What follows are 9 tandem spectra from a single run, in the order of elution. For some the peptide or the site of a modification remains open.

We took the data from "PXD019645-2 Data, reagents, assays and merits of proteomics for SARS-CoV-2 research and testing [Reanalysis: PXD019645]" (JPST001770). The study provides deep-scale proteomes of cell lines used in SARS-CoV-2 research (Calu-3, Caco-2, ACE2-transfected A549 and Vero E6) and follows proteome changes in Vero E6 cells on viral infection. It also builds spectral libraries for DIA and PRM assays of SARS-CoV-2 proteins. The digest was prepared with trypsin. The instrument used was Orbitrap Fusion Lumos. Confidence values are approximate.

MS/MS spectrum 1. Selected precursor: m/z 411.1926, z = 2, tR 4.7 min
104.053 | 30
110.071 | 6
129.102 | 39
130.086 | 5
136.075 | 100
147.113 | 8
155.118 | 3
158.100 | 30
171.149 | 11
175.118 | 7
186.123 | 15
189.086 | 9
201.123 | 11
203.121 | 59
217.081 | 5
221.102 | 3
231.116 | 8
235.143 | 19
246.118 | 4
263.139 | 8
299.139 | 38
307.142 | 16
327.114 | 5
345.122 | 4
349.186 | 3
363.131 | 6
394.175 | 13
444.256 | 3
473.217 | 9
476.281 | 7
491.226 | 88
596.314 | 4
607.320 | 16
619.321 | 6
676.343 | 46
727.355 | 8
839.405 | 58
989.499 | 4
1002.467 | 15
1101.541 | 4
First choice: unidentified

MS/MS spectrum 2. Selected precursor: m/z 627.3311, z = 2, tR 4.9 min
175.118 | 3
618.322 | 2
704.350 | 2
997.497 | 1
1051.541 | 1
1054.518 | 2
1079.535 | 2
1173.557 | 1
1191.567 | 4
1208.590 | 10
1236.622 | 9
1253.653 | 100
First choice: not identified

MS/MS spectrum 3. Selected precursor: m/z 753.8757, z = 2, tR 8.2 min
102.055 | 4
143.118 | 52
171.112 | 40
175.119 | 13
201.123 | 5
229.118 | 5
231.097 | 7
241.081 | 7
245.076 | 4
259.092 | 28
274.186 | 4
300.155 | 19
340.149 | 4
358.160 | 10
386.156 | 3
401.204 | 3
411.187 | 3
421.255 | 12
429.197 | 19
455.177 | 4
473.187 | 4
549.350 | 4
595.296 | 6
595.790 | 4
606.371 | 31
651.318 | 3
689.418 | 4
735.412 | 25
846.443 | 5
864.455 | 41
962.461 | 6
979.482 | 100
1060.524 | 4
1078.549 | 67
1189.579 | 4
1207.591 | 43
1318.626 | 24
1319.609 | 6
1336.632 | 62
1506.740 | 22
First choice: VAEEMEEMKRVR - fairly confident, 90%
Elemental formula: C61H107N19O21S2 | Intensity explained: 62% | Bonds covered: 6 of 11
Assignments:
  175.12 y1 +R
  274.19 y2 +V
  689.42 y5 +MKR
  1078.55 y8 +MEE
  1207.59 y9 +E
  1336.63 y10 +E
  171.11 b2 +VA
  300.16 b3 +E
  429.20 b4 +E
  1189.58 y9-H2O
  595.30 y9-H2O²⁺
  595.79 y9-NH3²⁺
  1318.63 y10-H2O
  1319.61 y10-NH3
  411.19 b4-H2O
  143.12 a2
  401.20 a4
  1506.74 precursor
  231.10 int. EE-CO
  241.08 int. EE-H2O
  259.09 int. EE
  102.06 immonium E

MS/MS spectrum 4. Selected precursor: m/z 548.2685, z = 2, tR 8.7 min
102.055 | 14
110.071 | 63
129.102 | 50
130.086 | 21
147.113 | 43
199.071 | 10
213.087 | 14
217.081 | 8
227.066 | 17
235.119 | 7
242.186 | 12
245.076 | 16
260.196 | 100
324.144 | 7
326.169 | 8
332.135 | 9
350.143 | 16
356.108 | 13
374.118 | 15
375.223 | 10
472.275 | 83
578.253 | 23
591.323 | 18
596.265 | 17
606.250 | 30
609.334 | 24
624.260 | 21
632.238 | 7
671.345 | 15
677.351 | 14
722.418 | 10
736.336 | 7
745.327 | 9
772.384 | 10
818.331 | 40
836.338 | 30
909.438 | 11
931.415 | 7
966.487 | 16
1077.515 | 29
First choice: EDEGLYTIR - doubtful, 30% or EDELGYTIR - doubtful, 10%
Two adjacent residues could be the other way round.
Assignments, taking the likeliest candidate:
  722.42 y6
  966.49 y8 +DE
  245.08 b2 +ED
  374.12 b3 +E
  227.07 b2-H2O
  356.11 b3-H2O
  102.06 a1
  217.08 a2

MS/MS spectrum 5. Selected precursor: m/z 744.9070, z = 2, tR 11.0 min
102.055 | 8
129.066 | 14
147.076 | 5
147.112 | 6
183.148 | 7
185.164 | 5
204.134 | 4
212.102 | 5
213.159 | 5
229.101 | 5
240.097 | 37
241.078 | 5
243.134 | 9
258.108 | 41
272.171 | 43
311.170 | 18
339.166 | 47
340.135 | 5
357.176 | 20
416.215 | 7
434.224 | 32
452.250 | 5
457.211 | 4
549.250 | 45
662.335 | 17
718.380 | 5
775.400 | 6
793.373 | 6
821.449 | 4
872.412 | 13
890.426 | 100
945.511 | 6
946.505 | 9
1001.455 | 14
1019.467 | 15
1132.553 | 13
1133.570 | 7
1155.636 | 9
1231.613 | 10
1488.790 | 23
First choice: unidentified

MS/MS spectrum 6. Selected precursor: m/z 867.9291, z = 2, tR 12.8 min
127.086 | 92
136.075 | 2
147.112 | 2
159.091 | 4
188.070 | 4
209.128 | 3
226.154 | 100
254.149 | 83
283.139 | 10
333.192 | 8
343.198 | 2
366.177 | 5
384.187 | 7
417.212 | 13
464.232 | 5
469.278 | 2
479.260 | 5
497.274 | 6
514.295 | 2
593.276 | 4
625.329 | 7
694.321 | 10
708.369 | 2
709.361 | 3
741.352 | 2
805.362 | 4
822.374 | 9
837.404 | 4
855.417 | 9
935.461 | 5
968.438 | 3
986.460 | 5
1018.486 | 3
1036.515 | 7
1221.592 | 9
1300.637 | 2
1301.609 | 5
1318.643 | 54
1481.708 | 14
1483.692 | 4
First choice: unassigned

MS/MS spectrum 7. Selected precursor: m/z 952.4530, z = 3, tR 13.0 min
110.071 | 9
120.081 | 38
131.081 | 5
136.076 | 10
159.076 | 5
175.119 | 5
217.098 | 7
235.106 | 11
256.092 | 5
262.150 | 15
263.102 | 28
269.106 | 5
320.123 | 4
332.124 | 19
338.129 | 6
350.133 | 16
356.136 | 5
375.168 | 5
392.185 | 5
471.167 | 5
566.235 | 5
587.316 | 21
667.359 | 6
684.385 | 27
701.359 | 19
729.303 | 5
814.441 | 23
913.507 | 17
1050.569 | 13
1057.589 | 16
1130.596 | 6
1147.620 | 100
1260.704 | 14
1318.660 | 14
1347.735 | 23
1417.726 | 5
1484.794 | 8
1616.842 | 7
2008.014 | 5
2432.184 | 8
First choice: no peptide assigned

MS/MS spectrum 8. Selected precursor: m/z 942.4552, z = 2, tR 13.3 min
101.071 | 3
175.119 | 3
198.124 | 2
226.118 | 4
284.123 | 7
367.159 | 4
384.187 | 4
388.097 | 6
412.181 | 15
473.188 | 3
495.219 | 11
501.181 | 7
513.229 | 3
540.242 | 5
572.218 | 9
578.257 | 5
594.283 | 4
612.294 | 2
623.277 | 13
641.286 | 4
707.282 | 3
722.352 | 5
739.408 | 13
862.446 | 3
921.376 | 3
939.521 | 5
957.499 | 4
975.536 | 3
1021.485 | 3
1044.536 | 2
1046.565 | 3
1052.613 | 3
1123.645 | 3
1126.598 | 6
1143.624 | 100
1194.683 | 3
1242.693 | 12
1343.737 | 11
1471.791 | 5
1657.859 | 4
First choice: unassigned

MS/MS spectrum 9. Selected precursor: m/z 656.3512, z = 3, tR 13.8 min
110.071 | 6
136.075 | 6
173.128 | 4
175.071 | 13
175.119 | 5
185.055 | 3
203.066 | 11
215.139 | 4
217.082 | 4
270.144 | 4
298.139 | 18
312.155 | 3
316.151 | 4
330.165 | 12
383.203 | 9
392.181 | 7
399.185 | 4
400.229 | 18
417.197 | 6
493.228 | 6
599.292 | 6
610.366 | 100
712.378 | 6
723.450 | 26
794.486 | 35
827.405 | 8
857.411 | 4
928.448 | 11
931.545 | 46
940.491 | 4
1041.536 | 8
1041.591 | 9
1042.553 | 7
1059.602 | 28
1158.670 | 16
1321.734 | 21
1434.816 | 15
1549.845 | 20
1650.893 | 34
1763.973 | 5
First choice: no confident match